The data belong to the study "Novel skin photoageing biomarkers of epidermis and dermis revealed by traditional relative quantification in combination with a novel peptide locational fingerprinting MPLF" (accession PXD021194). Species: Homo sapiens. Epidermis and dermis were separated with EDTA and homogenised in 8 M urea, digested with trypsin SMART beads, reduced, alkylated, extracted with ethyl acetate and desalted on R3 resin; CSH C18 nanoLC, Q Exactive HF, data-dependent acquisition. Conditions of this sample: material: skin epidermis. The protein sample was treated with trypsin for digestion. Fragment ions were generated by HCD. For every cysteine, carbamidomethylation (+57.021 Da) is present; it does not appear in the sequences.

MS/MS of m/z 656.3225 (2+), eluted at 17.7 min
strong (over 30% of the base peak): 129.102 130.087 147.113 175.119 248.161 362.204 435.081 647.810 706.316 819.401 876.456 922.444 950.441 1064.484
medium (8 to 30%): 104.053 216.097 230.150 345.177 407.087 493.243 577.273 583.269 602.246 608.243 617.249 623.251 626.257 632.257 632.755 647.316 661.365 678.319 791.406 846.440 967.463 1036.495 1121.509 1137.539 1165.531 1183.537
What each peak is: 147.11 [y1]; 248.16 [y2]; 362.20 [y3]; 493.24 [y4]; 577.27 [b4]; 706.32 [b5]; 819.40 [b6]; 950.44 [b7]; 1064.48 [b8]; 1165.53 [b9]; 583.27 [b9(2+)]; 129.10 [y1-18]; 130.09 [y1-17]; 230.15 [y2-18]; 345.18 [y3-17]; 678.32 [a5]; 791.41 [a6]; 922.44 [a7]; 1036.50 [a8]; 1137.54 [a9]; 647.32 [parent-18(2+)]; 647.81 [parent-17(2+)]; 216.10 [int NT]; 104.05 [M immonium]
Proposed peptide: REYQELMNTK
Estimated confidence: almost certain
PTMs: none
Bond coverage: 6 of 9
From protein: Keratin, type II cytoskeletal 5 (KRT5, P13647)
Location: 451-460
Peptide ends: one end was not made by the enzyme
Order taken from the database: R1-Q4